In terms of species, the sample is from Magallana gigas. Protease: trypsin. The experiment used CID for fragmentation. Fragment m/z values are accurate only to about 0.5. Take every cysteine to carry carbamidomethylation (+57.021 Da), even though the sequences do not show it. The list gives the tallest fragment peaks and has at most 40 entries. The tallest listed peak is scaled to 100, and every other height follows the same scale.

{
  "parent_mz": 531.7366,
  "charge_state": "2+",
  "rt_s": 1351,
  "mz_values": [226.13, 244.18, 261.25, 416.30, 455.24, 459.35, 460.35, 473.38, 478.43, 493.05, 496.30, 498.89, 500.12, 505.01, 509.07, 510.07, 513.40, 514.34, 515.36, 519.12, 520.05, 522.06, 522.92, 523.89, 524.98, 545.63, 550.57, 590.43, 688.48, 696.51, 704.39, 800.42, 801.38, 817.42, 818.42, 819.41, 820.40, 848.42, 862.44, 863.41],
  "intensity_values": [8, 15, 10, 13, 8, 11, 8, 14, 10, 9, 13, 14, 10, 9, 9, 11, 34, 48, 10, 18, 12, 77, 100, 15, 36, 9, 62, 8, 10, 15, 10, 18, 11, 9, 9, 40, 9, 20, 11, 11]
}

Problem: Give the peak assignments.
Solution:
m/z 704.39: y6+
m/z 819.41: y7+ +D
m/z 244.18: b2+ +NE
m/z 817.42: b7+
m/z 226.13: b2-H2O+
m/z 522.92: prec-H2O++
m/z 820.40: y7+ isotope

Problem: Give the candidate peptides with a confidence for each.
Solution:
1. NEDDETIAR - high